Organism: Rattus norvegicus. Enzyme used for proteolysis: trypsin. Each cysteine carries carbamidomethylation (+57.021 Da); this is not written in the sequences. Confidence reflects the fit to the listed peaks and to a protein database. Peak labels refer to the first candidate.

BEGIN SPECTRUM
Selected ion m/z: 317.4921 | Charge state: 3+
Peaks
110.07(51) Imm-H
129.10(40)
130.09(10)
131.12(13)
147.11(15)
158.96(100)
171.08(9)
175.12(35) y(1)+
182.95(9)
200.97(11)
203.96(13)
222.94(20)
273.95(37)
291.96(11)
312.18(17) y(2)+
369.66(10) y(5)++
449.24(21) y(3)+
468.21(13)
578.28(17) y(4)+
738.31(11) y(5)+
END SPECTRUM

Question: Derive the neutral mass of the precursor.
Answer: The m/z less the proton mass (1.00728), all multiplied by 3, is 949.454 Da.

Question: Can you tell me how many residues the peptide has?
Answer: Its length is 7 residues.

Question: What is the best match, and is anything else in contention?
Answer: {"VLCEHHR": 0.99}

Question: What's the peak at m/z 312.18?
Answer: What appears at m/z 312.18 is y(2)+, namely the last 2 residues (HR), charge 1+.